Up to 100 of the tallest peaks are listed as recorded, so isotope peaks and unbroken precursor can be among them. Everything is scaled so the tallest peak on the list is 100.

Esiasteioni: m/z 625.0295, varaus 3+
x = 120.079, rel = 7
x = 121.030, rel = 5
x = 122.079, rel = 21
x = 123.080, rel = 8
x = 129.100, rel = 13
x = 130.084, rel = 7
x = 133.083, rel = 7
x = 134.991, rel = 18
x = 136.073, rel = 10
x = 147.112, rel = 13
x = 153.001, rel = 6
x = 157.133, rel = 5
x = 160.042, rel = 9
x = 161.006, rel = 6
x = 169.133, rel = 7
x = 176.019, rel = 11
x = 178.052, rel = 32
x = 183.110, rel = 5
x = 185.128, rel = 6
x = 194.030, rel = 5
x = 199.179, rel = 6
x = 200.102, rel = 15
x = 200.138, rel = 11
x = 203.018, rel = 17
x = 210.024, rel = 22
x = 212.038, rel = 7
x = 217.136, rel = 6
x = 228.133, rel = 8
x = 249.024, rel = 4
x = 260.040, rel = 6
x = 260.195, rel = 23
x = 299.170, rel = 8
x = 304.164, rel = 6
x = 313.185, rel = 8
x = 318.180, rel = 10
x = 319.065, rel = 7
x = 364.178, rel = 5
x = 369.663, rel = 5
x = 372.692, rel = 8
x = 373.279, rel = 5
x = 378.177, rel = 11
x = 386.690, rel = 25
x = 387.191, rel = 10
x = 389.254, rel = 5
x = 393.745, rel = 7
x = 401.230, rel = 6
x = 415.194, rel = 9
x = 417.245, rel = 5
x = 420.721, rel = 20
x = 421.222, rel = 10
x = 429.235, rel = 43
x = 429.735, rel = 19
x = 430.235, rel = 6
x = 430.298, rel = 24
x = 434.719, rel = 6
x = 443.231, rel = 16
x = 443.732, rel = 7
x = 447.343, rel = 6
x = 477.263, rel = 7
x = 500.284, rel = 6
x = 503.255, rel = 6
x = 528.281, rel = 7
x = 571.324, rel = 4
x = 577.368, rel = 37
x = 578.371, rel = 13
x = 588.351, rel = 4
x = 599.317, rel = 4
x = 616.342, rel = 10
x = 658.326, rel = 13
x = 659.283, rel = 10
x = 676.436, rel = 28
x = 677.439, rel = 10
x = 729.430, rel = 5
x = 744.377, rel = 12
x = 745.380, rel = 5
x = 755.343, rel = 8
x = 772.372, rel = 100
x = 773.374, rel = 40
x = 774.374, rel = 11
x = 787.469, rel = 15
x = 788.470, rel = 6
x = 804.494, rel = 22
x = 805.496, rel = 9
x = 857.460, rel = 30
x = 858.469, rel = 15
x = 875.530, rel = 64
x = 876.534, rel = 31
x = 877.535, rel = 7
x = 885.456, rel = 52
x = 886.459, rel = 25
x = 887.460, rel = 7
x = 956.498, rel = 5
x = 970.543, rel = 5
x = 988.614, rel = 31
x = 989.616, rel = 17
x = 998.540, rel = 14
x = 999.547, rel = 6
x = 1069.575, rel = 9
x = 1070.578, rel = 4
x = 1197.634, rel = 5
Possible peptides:
* LMREQNILAQVFGILK | 0.99
Mods: none; Theoretical neutral mass: 1872.0655 Da; Error: +0.6 ppm; Backbone bonds with an ion: 12 of 15; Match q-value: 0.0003; Observed mass: 1872.067 Da; Order taken from the database: L1-R3, E4-Q5
Matched peaks:
120.079	imm(F)
129.100	y1-18
130.084	y1-17
147.112	y1
157.133	internal LA-28
185.128	internal LA
200.102	internal AQ
200.138	internal NI-28
217.136	a2
228.133	internal NI
260.195	y2
299.170	internal AQV
304.164	internal VFG
313.185	internal LAQ
318.180	internal FGI
373.279	y3
378.177	b6-17^2+
386.690	b6^2+
387.191	b6^2+ isotope
401.230	b3
417.245	internal VFGI
430.298	y4
434.719	b7-17^2+
443.231	b7^2+
443.732	b7^2+ isotope
577.368	y5
578.371	y5 isotope
599.317	b10^2+
658.326	b5
676.436	y6
677.439	y6 isotope
744.377	a6
745.380	a6 isotope
755.343	b6-17
772.372	b6
773.374	b6 isotope
774.374	b6 2nd isotope
787.469	y7-17
788.470	y7-17 isotope
804.494	y7
805.496	y7 isotope
857.460	a7
858.469	a7 isotope
875.530	y8
876.534	y8 isotope
877.535	y8 2nd isotope
885.456	b7
886.459	b7 isotope
887.460	b7 2nd isotope
970.543	a8
988.614	y9
989.616	y9 isotope
998.540	b8
999.547	b8 isotope
1069.575	b9
1070.578	b9 isotope
1197.634	b10

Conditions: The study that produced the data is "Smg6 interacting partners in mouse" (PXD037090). The specimen is from Mus musculus. Experimental condition: material: testis lysate; treatment: immunoprecipitation with anti-SMG7. enzyme=trypsin. MS instrument: LTQ Orbitrap Elite | fragmentation: HCD.